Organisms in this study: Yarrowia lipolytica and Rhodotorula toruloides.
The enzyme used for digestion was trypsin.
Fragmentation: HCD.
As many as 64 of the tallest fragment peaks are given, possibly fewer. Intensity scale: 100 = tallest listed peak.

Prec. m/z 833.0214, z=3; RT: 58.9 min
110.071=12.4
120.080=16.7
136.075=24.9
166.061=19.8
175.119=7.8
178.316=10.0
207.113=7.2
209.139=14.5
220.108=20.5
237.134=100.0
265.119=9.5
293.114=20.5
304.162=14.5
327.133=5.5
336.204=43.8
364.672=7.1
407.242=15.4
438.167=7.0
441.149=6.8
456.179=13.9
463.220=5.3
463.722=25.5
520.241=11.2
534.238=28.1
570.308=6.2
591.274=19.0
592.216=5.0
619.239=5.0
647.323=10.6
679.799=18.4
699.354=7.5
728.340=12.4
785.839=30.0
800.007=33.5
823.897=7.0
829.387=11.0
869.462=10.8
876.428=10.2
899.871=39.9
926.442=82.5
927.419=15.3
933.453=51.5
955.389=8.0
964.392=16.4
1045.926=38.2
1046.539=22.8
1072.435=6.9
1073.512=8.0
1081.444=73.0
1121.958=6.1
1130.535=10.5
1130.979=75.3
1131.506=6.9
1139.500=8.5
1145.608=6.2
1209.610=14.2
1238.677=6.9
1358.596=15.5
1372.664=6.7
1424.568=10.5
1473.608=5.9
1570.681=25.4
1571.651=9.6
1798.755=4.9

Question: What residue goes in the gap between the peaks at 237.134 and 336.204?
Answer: A residue mass of 99.068, that of valine (V), matches the observed gap of 99.070.

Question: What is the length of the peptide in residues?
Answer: Length: 20 residues.

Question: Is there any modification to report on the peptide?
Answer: Yes - N-ethylmaleimide on C7 and N-ethylmaleimide on C10.

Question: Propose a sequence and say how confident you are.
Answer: VHVAYEC(nem)PDC(nem)GFPTHASEER
Certainty: 0.99

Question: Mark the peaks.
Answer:
imm(H): 110.071
imm(F): 120.080
imm(Y): 136.075
y1+: 175.119
a2+: 209.139
b2+: 237.134
int YE-CO: 265.119
int YE: 293.114
y2+: 304.162
b3+: 336.204
y6++: 364.672
b4+: 407.242
int C(nem)PD: 441.149
int VAYE: 463.220
y8++: 463.722
y4+: 520.241
b5+: 570.308
y5+: 591.274
int AYEC(nem): 592.216
y11++: 679.799
b6+: 699.354
y6+: 728.340
y13++: 785.839
y19+++: 800.007
y7+: 829.387
y14++: 899.871
y8+: 926.442
b7+: 927.419
y15-H2O++: 955.389
y15++: 964.392
y16++: 1045.926
y17-H2O++: 1072.435
y9+: 1073.512
y17++: 1081.444
y18-H2O++: 1121.958
y10+: 1130.535
y18++: 1130.979
b9+: 1139.500
y11+: 1358.596
b11+: 1424.568
y12+: 1473.608
y13+: 1570.681
b12+: 1571.651
y14+: 1798.755